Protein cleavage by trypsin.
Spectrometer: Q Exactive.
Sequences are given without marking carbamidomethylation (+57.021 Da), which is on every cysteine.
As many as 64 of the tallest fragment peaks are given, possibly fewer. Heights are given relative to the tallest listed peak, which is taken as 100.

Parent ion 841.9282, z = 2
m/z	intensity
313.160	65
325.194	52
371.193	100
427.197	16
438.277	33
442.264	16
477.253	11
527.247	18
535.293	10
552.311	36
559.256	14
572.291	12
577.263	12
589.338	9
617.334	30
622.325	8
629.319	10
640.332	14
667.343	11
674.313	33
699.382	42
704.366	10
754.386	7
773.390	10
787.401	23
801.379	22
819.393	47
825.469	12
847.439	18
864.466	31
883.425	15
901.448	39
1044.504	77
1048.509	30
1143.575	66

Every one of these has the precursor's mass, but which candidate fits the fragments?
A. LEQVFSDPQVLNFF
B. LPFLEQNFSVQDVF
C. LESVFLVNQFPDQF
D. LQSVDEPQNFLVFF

LEQVFSDPQVLNFF (A).

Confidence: secure
Marked peaks: 313.16 -> y2 | 371.19 -> b3 | 427.20 -> y3 | 589.34 -> a5 | 617.33 -> b5 | 622.33 -> y5-NH3 | 699.38 -> int(PQVLNF) | 704.37 -> b6 | 801.38 -> b7-H2O | 819.39 -> b7 | 847.44 -> y7-NH3 | 864.47 -> y7 | 1044.50 -> b9 | 1048.51 -> y9-H2O | 1143.58 -> b10